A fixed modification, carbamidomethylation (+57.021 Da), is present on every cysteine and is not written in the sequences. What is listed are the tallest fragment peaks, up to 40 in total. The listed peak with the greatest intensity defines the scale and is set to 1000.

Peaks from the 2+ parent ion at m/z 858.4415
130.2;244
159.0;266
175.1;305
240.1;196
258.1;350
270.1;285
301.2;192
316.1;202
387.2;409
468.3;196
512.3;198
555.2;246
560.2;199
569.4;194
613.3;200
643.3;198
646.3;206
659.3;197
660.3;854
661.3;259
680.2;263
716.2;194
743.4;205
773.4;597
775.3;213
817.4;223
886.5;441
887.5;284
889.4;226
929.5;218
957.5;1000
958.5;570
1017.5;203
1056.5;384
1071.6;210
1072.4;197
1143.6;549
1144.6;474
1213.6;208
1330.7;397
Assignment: AWEWSVALLPASTER (confidence 0.99)
Elemental formula: C79H118N20O23 | Error: +0.3 ppm | Explained intensity: 59% | Bond coverage: 8 of 14 | Species: Trichodesmium erythraeum | Order taken from the database: A1-W2, S5-V6, P10-E14
Peak labels:
* 175.1 = y1
* 660.3 = y6
* 773.4 = y7
* 886.5 = y8
* 957.5 = y9
* 1143.6 = y11
* 258.1 = b2
* 387.2 = b3
* 643.3 = y6-NH3
* 240.1 = b2-H2O
* 555.2 = b4-H2O
* 1056.5 = y10 or b9
* 159.0 = imm. W
* 661.3 = y6 isotope
* 887.5 = y8 isotope
* 958.5 = y9 isotope
* 1144.6 = y11 isotope

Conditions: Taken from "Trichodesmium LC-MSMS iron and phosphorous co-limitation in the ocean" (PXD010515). The origin of the sample is Trichodesmium erythraeum IMS101. The sample: strain: IMS101. Protease: trypsin. Source instrument: Orbitrap Fusion. MS2 resolution: low (0.5 m/z tolerance).